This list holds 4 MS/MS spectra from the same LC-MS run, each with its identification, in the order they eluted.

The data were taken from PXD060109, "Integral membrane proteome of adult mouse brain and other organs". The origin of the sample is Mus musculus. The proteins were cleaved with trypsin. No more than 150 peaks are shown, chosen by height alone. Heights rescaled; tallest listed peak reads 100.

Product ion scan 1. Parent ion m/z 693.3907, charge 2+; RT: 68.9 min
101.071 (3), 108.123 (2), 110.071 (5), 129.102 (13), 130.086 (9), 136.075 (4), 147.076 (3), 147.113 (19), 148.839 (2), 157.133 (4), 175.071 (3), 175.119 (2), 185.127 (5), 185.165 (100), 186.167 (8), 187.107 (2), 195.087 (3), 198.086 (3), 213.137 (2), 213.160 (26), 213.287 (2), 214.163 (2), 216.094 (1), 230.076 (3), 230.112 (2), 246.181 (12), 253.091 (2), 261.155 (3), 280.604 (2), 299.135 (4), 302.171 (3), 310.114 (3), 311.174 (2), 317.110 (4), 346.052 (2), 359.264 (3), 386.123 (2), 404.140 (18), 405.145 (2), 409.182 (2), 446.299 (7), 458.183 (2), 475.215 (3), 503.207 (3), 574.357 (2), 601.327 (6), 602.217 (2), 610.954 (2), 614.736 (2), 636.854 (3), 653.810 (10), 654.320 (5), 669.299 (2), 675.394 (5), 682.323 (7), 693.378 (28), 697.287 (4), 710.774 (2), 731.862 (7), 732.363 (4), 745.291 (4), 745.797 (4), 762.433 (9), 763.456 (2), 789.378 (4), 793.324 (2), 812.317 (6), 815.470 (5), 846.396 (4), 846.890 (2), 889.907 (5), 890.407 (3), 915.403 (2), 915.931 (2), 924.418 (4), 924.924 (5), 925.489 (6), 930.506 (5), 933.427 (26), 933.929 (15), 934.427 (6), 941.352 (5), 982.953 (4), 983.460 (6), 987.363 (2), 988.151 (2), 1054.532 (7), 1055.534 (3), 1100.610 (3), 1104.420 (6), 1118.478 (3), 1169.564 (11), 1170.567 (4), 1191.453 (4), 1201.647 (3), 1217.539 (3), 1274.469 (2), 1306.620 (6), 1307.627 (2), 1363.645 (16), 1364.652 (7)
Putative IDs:
- LATGLDGVRIENK: 90%
Calculated monoisotopic mass: 1384.7674 Da | Protein's organism: Mus musculus | Measured neutral mass: 1384.767 Da
Marked peaks: 147.11 -> y1, 261.16 -> y2, 815.47 -> y7, 930.51 -> y8, 1100.61 -> y10, 1201.65 -> y11, 601.33 -> y11^2, 636.85 -> y12^2, 185.13 -> b2, 129.10 -> y1-H2O, 130.09 -> y1-NH3, 157.13 -> a2
Further peaks fit a co-eluting peptide: IVSSNDVGHDEYSTQSLVK (3+, m/z 693.34): 213.16 -> b2, 246.18 -> y2, 359.26 -> y3, 446.30 -> y4, 574.36 -> y5, 762.43 -> y7, 925.49 -> y8, 1054.53 -> y9, 1169.56 -> y10, 1306.62 -> y11, 1363.65 -> y12

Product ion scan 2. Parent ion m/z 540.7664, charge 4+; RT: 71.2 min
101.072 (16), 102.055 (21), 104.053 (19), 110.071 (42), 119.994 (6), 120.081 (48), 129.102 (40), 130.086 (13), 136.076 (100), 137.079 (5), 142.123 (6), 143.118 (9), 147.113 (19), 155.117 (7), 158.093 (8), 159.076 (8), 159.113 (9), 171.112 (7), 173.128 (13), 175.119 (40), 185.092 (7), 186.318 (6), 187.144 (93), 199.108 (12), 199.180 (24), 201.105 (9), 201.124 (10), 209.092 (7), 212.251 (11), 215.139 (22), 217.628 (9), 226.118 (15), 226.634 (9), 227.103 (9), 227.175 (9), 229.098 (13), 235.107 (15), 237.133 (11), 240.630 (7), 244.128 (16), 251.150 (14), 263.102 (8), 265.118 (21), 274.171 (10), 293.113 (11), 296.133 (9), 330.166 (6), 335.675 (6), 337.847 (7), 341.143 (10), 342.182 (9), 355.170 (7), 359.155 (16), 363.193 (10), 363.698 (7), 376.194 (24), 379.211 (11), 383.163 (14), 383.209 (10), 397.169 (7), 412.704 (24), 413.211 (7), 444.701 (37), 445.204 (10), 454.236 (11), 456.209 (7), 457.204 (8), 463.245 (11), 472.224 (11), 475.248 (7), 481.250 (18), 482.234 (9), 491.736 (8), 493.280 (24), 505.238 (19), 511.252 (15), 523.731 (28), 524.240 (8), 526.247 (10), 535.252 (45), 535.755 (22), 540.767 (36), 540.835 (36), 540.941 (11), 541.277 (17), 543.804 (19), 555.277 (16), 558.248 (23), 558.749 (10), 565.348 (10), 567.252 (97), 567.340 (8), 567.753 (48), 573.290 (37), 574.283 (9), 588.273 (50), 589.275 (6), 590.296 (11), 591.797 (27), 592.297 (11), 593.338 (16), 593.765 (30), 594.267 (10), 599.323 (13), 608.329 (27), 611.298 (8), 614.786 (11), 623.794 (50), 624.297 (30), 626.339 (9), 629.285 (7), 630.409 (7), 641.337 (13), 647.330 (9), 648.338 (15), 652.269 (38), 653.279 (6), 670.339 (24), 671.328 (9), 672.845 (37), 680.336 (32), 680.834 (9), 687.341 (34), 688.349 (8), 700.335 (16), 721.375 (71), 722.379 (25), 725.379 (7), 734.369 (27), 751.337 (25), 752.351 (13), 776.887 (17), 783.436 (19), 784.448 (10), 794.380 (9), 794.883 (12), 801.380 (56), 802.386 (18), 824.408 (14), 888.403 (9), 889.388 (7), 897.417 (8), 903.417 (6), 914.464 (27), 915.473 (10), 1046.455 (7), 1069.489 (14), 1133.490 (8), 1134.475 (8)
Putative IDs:
- TLDKDPMLLSGTHVM(+15.99)EGSGR: 99%
Calculated monoisotopic mass: 2159.0351 Da | Protein's organism: Mus musculus | Measured neutral mass: 2159.036 Da
Marked peaks: 175.12 -> y1, 376.19 -> y4, 505.24 -> y5, 652.27 -> y6, 751.34 -> y7, 888.40 -> y8, 444.70 -> y8^2, 1046.46 -> y10, 523.73 -> y10^2, 1133.49 -> y11, 567.25 -> y11^2, 623.79 -> y12^2, 680.34 -> y13^2, 794.38 -> y15^2, 215.14 -> b2, 330.17 -> b3, 573.29 -> b5, 670.34 -> b6, 335.68 -> b6^2, 801.38 -> b7, 914.46 -> b8, 158.09 -> y1-NH3, 588.27 -> y6-CH4SO, 687.34 -> y7-CH4SO, 412.70 -> y8-CH4SO^2, 491.74 -> y10-CH4SO^2, 535.25 -> y11-CH4SO^2, 558.25 -> y11-H2O^2, 591.80 -> y12-CH4SO^2, 614.79 -> y12-H2O^2, 648.34 -> y13-CH4SO^2, 671.33 -> y13-H2O^2, 555.28 -> b5-H2O, 187.14 -> a2, 540.77 -> precursor^4, 296.13 -> internal-GTH, 342.18 -> internal-PML, 359.16 -> internal-DKD, 456.21 -> internal-DKDP, 472.22 -> internal-KDPM, 599.32 -> internal-PMLLSG, 102.06 -> imm E, 104.05 -> imm M, 110.07 -> imm H, 445.20 -> y8^2+i, 535.76 -> y11-CH4SO^2+i, 558.75 -> y11-H2O^2+i, 567.75 -> y11^2+i, 589.28 -> y6-CH4SO+i, 592.30 -> y12-CH4SO^2+i, 624.30 -> y12^2+i, 680.83 -> y13^2+i, 688.35 -> y7-CH4SO+i, 794.88 -> y15^2+i, 802.39 -> b7+i, 915.47 -> b8+i

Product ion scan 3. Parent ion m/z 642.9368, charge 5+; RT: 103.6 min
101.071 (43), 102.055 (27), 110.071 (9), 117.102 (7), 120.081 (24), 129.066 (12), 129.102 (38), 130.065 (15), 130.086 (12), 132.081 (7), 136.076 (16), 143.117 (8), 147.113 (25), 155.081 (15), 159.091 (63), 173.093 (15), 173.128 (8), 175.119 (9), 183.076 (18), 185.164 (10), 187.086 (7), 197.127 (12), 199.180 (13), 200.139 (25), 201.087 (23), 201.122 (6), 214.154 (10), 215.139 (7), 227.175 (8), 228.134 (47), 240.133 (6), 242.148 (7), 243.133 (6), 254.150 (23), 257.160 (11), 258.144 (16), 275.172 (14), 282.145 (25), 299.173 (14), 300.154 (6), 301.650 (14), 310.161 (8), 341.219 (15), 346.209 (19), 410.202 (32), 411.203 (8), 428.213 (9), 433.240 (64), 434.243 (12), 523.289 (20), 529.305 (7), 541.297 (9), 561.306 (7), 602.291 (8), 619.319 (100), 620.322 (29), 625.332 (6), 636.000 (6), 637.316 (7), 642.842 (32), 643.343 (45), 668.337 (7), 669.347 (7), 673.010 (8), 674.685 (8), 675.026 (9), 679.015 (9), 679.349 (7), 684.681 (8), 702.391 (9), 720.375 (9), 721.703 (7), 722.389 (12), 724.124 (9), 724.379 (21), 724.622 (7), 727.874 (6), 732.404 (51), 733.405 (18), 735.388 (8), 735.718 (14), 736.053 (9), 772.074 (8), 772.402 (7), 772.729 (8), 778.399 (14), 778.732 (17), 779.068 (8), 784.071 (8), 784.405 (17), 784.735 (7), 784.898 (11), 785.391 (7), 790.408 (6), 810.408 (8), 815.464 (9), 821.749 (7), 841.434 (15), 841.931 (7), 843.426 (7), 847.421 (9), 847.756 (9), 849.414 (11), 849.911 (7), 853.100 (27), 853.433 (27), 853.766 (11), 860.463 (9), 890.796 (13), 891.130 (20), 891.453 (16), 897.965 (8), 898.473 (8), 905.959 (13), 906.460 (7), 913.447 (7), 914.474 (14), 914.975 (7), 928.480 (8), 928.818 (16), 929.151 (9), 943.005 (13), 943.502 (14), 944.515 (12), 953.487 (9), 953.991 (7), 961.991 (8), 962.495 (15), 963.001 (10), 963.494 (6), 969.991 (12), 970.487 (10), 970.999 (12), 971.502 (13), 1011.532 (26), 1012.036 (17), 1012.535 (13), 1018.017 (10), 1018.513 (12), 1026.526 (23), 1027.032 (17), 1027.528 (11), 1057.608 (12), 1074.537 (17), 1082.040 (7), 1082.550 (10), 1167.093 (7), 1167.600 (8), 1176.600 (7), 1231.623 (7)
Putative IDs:
- EAVQLLEDYKHGTLRPGVTNEQLWSAQK: 99%
Calculated monoisotopic mass: 3209.6469 Da | Protein's organism: Mus musculus | Measured neutral mass: 3209.648 Da
Marked peaks: 147.11 -> y1, 275.17 -> y2, 346.21 -> y3, 433.24 -> y4, 619.32 -> y5, 310.16 -> y5^2, 732.40 -> y6, 860.46 -> y7, 914.47 -> y16^2, 943.01 -> y17^2, 1011.53 -> y18^2, 674.69 -> y18^3, 853.10 -> y22^3, 890.80 -> y23^3, 928.48 -> y24^3, 201.09 -> b2, 300.15 -> b3, 428.21 -> b4, 541.30 -> b5, 784.41 -> b21^3, 129.10 -> y1-H2O, 130.09 -> y1-NH3, 257.16 -> y2-H2O, 258.14 -> y2-NH3, 602.29 -> y5-NH3, 301.65 -> y5-NH3^2, 843.43 -> y7-NH3, 720.38 -> y13-H2O^2, 183.08 -> b2-H2O, 282.15 -> b3-H2O, 410.20 -> b4-H2O, 523.29 -> b5-H2O, 790.41 -> b14-H2O^2, 1167.09 -> b21-H2O^2, 1231.62 -> b22-NH3^2, 102.06 -> a1, 173.09 -> a2, 155.08 -> internal-PG, 173.13 -> internal-VT-CO, 197.13 -> internal-TL-H2O, 199.18 -> internal-LL-CO, 200.14 -> internal-VQ-CO, 201.12 -> internal-VT, 214.15 -> internal-QL-CO, 215.14 -> internal-TL, 227.18 -> internal-LL, 228.13 -> internal-VQ, 242.15 -> internal-QL, 243.13 -> internal-LE, 254.15 -> internal-PGV, 299.17 -> internal-AVQ, 341.22 -> internal-VQL, 101.07 -> imm Q, 110.07 -> imm H, 136.08 -> imm Y, 159.09 -> imm W, 411.20 -> b4-H2O+i, 434.24 -> y4+i, 620.32 -> y5+i, 733.41 -> y6+i, 784.74 -> b21^3+i, 853.43 -> y22^3+i, 853.77 -> y22^3+2i, 891.13 -> y23^3+i, 914.98 -> y16^2+i, 928.82 -> y24^3+i, 929.15 -> y24^3+2i, 943.50 -> y17^2+i, 1012.04 -> y18^2+i, 1012.54 -> y18^2+2i, 1167.60 -> b21-H2O^2+i

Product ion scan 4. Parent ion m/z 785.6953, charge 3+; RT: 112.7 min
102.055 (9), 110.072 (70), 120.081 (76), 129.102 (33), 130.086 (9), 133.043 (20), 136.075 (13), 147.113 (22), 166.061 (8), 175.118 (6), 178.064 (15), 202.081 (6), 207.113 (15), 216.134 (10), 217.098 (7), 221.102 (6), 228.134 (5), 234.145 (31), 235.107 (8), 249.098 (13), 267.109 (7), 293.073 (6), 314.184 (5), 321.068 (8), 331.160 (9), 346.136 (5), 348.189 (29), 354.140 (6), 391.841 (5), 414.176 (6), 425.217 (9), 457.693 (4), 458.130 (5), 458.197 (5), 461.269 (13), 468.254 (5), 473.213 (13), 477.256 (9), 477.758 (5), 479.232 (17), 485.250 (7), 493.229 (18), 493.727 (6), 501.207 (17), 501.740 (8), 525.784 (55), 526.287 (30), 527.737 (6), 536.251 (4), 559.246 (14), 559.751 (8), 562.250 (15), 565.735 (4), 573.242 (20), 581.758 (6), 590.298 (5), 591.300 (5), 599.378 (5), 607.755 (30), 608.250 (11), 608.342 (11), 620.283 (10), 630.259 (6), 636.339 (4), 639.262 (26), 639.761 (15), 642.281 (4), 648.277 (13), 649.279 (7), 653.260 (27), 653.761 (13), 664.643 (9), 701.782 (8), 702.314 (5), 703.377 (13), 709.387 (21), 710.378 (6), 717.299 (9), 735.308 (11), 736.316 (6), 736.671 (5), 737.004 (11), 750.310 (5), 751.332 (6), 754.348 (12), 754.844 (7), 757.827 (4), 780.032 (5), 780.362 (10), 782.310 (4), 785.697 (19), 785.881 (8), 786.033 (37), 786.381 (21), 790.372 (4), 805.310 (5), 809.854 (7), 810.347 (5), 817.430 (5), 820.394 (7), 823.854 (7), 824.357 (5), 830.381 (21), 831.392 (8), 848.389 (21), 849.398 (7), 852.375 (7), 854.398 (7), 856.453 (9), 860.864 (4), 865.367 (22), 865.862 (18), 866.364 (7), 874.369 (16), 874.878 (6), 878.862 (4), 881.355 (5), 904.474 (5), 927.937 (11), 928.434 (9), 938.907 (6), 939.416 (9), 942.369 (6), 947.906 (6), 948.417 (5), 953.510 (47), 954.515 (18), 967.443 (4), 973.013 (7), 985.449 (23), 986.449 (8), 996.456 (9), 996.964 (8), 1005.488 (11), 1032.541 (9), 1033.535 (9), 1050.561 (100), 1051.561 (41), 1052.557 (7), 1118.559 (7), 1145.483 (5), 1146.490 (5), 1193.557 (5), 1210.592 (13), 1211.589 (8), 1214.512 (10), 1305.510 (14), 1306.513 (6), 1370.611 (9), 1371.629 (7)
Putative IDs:
- FSEHFSIHC(+57.02)C(+57.02)PPFTFLNSK: 99%
Calculated monoisotopic mass: 2354.0612 Da | Protein's organism: Mus musculus | Measured neutral mass: 2354.064 Da
Marked peaks: 147.11 -> y1, 234.15 -> y2, 348.19 -> y3, 461.27 -> y4, 608.34 -> y5, 709.39 -> y6, 856.45 -> y7, 953.51 -> y8, 477.26 -> y8^2, 1050.56 -> y9, 525.78 -> y9^2, 1210.59 -> y10, 1370.61 -> y11, 754.35 -> y12^2, 854.40 -> y14^2, 927.94 -> y15^2, 996.46 -> y16^2, 664.64 -> y16^3, 736.67 -> y18^3, 235.11 -> b2, 501.21 -> b4, 648.28 -> b5, 735.31 -> b6, 848.39 -> b7, 985.45 -> b8, 493.23 -> b8^2, 1145.48 -> b9, 573.24 -> b9^2, 1305.51 -> b10, 653.26 -> b10^2, 701.78 -> b11^2, 750.31 -> b12^2, 823.85 -> b13^2, 874.37 -> b14^2, 947.91 -> b15^2, 129.10 -> y1-H2O, 130.09 -> y1-NH3, 216.13 -> y2-H2O, 331.16 -> y3-NH3, 468.25 -> y8-H2O^2, 1032.54 -> y9-H2O, 1193.56 -> y10-NH3, 217.10 -> b2-H2O, 346.14 -> b3-H2O, 630.26 -> b5-H2O, 717.30 -> b6-H2O, 830.38 -> b7-H2O, 967.44 -> b8-H2O, 865.37 -> b14-H2O^2, 938.91 -> b15-H2O^2, 207.11 -> a2, 473.21 -> a4, 620.28 -> a5, 820.39 -> a7, 785.70 -> precursor^3, 202.08 -> internal-NS, 228.13 -> internal-LN, 249.10 -> internal-EH-H2O, 267.11 -> internal-EH, 293.07 -> internal-C(+57.02)C(+57.02)-CO, 321.07 -> internal-C(+57.02)C(+57.02), 354.14 -> internal-SEH, 414.18 -> internal-EHF, 458.13 -> internal-HC(+57.02)C(+57.02), 485.25 -> internal-HFSI, 590.30 -> internal-PPFTF, 703.38 -> internal-PPFTFL, 102.06 -> imm E, 110.07 -> imm H, 120.08 -> imm F, 133.04 -> imm C(cam), 477.76 -> y8^2+i, 493.73 -> b8^2+i, 526.29 -> y9^2+i, 649.28 -> b5+i, 653.76 -> b10^2+i, 736.32 -> b6+i, 737.00 -> y18^3+i, 754.84 -> y12^2+i, 786.03 -> precursor^3+i, 824.36 -> b13^2+i, 849.40 -> b7+i, 865.86 -> b14-H2O^2+i, 866.36 -> b14-H2O^2+2i, 874.88 -> b14^2+i, 928.43 -> y15^2+i, 939.42 -> b15-H2O^2+i, 954.52 -> y8+i, 986.45 -> b8+i, 996.96 -> y16^2+i, 1051.56 -> y9+i, 1052.56 -> y9+2i, 1146.49 -> b9+i, 1211.59 -> y10+i, 1306.51 -> b10+i